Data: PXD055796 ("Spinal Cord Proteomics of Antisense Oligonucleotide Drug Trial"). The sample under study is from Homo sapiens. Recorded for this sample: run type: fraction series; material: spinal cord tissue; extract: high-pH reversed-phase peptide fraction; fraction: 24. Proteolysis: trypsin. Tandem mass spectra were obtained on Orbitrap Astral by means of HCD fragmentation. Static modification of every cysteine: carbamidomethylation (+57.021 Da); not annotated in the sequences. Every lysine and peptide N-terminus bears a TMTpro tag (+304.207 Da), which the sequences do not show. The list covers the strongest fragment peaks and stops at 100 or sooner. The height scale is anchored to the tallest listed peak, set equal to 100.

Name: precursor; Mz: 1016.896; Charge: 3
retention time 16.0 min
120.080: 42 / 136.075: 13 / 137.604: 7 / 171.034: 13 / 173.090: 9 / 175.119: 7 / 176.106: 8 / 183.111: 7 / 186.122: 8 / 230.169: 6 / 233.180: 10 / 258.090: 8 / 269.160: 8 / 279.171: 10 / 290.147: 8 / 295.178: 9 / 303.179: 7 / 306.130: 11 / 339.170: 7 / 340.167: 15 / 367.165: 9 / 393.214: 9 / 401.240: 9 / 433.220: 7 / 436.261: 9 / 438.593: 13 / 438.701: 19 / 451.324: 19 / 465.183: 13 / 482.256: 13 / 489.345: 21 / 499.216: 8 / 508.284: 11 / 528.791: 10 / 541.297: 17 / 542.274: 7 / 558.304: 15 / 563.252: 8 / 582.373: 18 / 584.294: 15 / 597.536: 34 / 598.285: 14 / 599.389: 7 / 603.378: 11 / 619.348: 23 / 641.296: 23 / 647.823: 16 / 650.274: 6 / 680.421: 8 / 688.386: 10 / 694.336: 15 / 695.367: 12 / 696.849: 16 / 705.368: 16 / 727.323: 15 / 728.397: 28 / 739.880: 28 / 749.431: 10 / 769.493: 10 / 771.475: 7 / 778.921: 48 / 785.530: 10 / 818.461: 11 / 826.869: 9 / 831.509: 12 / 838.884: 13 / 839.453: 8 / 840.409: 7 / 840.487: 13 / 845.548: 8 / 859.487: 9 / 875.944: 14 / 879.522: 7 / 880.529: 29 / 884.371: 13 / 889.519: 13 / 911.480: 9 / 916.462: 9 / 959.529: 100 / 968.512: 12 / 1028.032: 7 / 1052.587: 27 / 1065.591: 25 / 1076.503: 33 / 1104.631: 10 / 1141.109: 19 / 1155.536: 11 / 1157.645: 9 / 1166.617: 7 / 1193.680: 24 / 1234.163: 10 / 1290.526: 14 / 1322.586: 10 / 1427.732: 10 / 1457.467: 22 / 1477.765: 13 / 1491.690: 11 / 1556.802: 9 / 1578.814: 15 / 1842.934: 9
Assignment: LAPANGMPTGENVISVAELINAMK
Estimated confidence: 0.90
Modified residues: only the fixed ones
Formula: C121[13C]14H228N30[15N]4O40S2
Matched intensity: 18%
Backbone bonds with an ion: 9 of 23
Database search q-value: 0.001
Protein: Mitochondrial proton/calcium exchanger protein (LETM1, O95202)
Location: 635-658
Measured neutral mass: 3047.666 Da
Order taken from the database: L1-A2, P3-N5, G6-M7, P8-T9, G10-V13, I14-V16, A17-L19, I20-A22
Labelled peaks: [(959.529, "b7"), (880.529, "y5"), (1193.680, "y8"), (489.345, "b2"), (451.324, "y1"), (582.373, "y2"), (1104.631, "y7-H2O"), (749.431, "y4-H2O"), (1157.645, "b9"), (1556.802, "b13"), (771.475, "b5")]